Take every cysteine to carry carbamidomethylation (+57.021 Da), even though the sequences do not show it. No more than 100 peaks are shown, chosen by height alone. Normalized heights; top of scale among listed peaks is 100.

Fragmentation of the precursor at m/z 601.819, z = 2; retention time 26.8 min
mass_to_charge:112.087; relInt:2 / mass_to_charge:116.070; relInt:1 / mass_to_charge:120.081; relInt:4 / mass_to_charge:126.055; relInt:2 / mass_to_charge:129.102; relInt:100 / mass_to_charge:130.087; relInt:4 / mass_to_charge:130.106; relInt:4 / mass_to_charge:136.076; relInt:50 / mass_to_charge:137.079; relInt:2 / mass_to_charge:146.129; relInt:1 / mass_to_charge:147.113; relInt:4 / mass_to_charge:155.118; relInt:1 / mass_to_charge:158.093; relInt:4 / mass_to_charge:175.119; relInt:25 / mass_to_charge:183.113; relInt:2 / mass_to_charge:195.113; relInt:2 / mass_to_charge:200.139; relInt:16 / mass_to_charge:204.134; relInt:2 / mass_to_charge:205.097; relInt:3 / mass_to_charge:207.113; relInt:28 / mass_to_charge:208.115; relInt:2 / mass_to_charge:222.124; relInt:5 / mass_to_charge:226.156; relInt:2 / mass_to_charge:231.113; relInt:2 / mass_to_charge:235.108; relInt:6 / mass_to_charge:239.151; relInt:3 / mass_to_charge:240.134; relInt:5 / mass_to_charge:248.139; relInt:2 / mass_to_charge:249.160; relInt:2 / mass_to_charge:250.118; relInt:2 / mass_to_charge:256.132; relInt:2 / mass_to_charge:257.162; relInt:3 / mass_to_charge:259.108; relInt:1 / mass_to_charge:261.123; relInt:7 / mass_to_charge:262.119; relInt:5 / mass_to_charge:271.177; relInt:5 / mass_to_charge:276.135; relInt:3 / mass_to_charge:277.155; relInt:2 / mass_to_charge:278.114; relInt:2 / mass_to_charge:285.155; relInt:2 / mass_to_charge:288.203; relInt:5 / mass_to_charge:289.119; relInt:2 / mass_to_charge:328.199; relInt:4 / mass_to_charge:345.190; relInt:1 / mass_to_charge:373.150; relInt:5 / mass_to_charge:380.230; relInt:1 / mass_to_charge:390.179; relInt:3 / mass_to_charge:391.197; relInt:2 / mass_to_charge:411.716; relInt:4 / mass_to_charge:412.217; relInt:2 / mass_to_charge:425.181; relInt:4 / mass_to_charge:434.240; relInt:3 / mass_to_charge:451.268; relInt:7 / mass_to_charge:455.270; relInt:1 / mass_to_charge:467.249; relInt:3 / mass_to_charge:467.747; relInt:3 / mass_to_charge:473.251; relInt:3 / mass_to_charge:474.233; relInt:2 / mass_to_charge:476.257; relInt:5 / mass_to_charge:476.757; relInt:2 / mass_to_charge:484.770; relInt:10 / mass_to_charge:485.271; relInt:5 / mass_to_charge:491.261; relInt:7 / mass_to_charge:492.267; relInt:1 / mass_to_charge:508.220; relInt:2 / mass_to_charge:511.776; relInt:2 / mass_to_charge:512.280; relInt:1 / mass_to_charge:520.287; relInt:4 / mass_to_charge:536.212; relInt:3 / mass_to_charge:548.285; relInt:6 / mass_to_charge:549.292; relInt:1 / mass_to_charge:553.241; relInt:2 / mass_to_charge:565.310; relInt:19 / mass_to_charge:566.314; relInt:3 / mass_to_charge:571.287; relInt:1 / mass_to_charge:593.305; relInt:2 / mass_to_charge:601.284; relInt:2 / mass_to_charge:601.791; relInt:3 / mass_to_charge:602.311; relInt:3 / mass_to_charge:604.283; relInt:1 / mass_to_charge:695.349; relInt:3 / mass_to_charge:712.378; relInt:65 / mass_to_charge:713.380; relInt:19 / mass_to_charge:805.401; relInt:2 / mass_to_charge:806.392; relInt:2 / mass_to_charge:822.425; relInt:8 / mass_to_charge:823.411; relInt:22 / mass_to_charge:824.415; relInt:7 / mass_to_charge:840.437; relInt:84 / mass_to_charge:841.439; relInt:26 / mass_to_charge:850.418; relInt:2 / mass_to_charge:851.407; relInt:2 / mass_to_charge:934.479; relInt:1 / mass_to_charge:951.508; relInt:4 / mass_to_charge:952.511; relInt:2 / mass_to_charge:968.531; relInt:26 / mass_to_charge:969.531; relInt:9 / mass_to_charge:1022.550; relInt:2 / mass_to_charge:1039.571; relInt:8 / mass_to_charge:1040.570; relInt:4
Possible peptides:
  YAKQFNYLR	99%
Mods: none
Elemental formula: C57H83N15O14
Calculated mass: 1201.6244 Da
Matched intensity: 72%
Cleavages seen: 8 of 8
Observed mass: 1201.623 Da
Order not fixed by the main ion series: none
Peak labels: imm. R-NH3 at 112.087, imm. F at 120.081, imm. Y at 136.076, imm. Y M+1 at 137.079, y(1)-NH3 at 158.093, y(1) at 175.119, internal AK at 200.139, a(2) at 207.113, a(2) M+1 at 208.115, b(2) at 235.108, internal QF-CO at 248.139, internal YL-CO at 249.160, internal NY-CO at 250.118, internal KQ at 257.162, internal FN at 262.119, y(2)-NH3 at 271.177, internal QF at 276.135, internal YL at 277.155, internal NY at 278.114, y(2) at 288.203, internal AKQ at 328.199, b(3)-H2O at 345.190, internal QFN at 390.179, internal NYL at 391.197, internal FNY at 425.181, y(3)-NH3 at 434.240, y(3) at 451.268, b(4)-H2O at 473.251, b(4)-NH3 at 474.233, y(7)-NH3 2+ at 476.257, y(7)-NH3 2+ M+1 at 476.757, y(7) 2+ at 484.770, y(7) 2+ M+1 at 485.271, b(4) at 491.261, b(4) M+1 at 492.267, y(8)-NH3 2+ at 511.776, y(8)-NH3 2+ M+1 at 512.280, y(8) 2+ at 520.287, y(4)-NH3 at 548.285, y(4)-NH3 M+1 at 549.292, internal QFNY at 553.241, y(4) at 565.310, y(4) M+1 at 566.314, prec-NH3 2+ at 593.305, y(5)-NH3 at 695.349, y(5) at 712.378, y(5) M+1 at 713.380, y(6)-NH3 at 823.411, y(6)-NH3 M+1 at 824.415, y(6) at 840.437, y(6) M+1 at 841.439, y(7)-NH3 at 951.508, y(7)-NH3 M+1 at 952.511, y(7) at 968.531, y(7) M+1 at 969.531, y(8)-NH3 at 1022.550, y(8) at 1039.571, y(8) M+1 at 1040.570

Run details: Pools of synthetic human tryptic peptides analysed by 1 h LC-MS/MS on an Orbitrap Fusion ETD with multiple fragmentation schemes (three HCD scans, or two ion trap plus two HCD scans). Sample details: run type: standard. Peptide fragmentation: HCD. The peptides are synthetic standards.